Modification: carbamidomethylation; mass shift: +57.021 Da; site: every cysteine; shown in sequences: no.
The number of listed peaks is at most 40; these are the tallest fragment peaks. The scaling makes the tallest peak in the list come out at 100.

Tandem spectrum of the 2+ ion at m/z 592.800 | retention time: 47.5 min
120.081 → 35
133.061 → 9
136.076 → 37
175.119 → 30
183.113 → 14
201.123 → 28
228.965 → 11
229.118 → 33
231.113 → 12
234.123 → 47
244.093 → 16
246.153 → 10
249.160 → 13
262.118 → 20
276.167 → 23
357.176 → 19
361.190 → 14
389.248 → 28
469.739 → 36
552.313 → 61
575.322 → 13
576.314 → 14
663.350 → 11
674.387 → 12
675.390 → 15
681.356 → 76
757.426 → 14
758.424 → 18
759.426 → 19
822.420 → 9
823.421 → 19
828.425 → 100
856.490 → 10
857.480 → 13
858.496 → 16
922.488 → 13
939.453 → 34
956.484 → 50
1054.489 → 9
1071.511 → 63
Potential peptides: {"LDQFEYLTR": "firm, 99%"}
Modifications: none | Molecular formula: C54H81N13O17 | Calculated monoisotopic mass: 1183.5873 Da | Intensity explained: 67% | Cleavages seen: 8 of 8 | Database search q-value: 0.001 | Order taken from the database: none
Fragment assignments:
m/z 175.119: y1+
m/z 276.167: y2+
m/z 389.248: y3+
m/z 552.313: y4+
m/z 681.356: y5+
m/z 828.425: y6+
m/z 956.484: y7+
m/z 1071.511: y8+
m/z 229.118: b2+
m/z 357.176: b3+
m/z 663.350: y5-H2O+
m/z 939.453: y7-NH3+
m/z 469.739: y7-H2O++
m/z 1054.489: y8-NH3+
m/z 201.123: a2+
m/z 244.093: DQ internal
m/z 120.081: imm F
m/z 136.076: imm Y

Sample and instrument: Sample conditions: organism: Metallosphaera javensis and Candidatus Micrarchaeota ARM-1; material: whole cells; treatment: co-culture with symbiont ARM-1. Protease used: trypsin. For these measurements the instrument was Orbitrap Exploris 480 and fragmentation was done by HCD.